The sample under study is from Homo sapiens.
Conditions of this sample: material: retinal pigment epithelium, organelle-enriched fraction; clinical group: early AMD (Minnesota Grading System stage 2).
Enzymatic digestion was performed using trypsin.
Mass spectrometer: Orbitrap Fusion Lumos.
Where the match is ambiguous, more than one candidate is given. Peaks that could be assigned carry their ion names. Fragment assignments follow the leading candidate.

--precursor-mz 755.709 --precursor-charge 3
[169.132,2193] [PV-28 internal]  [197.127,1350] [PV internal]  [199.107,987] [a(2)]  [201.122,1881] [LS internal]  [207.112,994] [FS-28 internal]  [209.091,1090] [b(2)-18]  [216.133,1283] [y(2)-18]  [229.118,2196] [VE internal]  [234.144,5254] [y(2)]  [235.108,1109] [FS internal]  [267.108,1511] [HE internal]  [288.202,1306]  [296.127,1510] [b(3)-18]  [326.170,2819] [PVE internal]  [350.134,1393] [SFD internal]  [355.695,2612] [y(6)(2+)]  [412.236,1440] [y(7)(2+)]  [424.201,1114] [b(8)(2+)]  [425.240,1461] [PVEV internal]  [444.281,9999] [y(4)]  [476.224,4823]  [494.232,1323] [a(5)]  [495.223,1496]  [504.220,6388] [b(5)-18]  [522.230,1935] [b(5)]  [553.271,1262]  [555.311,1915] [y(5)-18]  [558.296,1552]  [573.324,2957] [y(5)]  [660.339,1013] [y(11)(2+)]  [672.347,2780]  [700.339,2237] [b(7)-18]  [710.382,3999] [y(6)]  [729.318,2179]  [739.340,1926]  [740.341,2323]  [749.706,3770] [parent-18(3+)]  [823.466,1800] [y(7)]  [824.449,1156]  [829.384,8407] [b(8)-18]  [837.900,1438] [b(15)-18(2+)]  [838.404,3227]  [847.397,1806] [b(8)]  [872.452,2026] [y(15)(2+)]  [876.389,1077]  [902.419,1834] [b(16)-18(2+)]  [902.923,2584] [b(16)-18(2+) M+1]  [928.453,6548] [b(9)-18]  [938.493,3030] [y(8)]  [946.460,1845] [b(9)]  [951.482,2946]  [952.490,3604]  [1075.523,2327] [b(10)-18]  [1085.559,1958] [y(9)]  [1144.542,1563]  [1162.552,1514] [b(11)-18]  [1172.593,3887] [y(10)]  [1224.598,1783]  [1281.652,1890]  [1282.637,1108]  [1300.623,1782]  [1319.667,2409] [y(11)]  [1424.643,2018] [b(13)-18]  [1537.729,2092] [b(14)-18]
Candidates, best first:
  EPSAHPVEVFSFDLHEPLSK (prob. 0.99)
PTMs: none
Elemental formula: C104H153N25O32
Matched intensity: 74%
Cleavages seen: 11 of 19
Neutral mass: 2264.105 Da